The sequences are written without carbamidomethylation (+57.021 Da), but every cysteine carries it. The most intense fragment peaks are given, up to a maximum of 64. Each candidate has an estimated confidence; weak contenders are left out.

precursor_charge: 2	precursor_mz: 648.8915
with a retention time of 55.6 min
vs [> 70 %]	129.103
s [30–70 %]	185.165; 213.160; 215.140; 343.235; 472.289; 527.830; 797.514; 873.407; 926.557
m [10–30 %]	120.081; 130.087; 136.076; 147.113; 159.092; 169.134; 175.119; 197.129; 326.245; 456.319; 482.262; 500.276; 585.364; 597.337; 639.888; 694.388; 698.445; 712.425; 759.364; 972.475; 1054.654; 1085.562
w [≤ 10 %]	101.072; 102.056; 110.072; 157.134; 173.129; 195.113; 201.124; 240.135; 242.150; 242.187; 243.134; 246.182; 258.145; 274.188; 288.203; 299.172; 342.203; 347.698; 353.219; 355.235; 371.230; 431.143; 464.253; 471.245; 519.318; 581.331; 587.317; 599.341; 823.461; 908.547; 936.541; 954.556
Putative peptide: EIKEVIELPVK
Confidence in the match: 99%
Lower-ranked matches: none found
Theoretical neutral mass: 1295.7701 Da | Share of listed intensity explained: 60% | Bonds covered: 9 of 10 | Stretches of unproven order: E1-I2
Peak labels: 129.10: y1-H2O | 343.24: y3 | 926.56: y8 | 215.14: a2 | 797.51: y7 | 527.83: y9(2+) | 639.89: precursor-H2O(2+) | 147.11: y1 | 698.45: y6 | 456.32: y4 | 197.13: internal PV | 482.26: b4-H2O | 130.09: y1-NH3 | 1054.65: y9 | 169.13: internal PV-CO | 585.36: y5 | 712.43: b6 | 500.28: b4 | 581.33: b5-H2O | 243.13: b2 | 599.34: b5 | 353.22: b3-H2O | 240.14: internal KE-H2O | 936.54: b8-H2O | 102.06: a1 | 908.55: y8-H2O | 342.20: internal EVI | 471.25: internal EVIE | 371.23: b3 | 246.18: y2 | 242.19: internal IK | 258.15: internal KE | 519.32: y9-NH3(2+) | 823.46: b7-H2O | 954.56: b8
Probably mixed in: LVIVNGDDPLSR/2 at m/z 649.36, with 175.12: y1 | 213.16: b2 | 326.25: b3 | 472.29: y4 | 587.32: y5 | 759.36: y7 | 873.41: y8 | 972.48: y9 | 1085.56: y10

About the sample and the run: Derived from Homo sapiens. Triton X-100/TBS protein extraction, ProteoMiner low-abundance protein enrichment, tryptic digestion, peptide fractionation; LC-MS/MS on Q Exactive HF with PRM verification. Recorded for this sample: material: bladder tissue; method: LC-MS/MS, Q Exactive HF. Digestion: trypsin. These are HCD spectra.